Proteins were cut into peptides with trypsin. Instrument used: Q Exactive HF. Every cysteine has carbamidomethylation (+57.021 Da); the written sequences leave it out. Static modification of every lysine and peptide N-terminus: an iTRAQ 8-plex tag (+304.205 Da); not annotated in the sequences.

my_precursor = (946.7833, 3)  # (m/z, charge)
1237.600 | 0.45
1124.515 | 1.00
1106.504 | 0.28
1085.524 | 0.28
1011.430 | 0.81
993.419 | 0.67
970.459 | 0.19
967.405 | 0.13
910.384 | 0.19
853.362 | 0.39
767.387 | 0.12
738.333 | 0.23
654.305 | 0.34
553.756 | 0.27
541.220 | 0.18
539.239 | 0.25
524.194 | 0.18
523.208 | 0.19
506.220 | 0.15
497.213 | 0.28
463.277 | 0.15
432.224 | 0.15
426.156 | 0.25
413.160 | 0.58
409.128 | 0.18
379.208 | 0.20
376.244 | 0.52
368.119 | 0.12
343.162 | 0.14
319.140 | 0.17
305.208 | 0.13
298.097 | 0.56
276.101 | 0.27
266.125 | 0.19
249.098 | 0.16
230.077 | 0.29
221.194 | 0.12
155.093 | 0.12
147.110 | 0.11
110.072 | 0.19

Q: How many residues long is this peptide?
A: 23 amino acid residues.

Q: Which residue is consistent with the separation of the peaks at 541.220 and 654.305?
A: That is a gap of 113.085, so it matches leucine or isoleucine (L/I) (residue mass 113.084).

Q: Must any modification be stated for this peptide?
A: No.

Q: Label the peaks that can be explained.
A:
276.101  y2
413.160  y3
541.220  y4
654.305  y5
767.387  y6
1085.524  y9
376.244  b1
463.277  b2
738.333  b4
853.362  b5
910.384  b6
1011.430  b7
1124.515  b8
1237.600  b9
523.208  y4-H2O
524.194  y4-NH3
319.140  y5-NH3²⁺
993.419  b7-H2O
1106.504  b8-H2O
230.077  internal-ND
266.125  internal-QH
298.097  internal-HC
343.162  internal-IND
379.208  internal-IQH
426.156  internal-QHC
432.224  internal-LGNF
539.239  internal-IQHC
110.072  H immonium

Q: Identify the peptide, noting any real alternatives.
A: ASCDDGTLINDSSLGNFIIQHCP
Posterior probability: 99%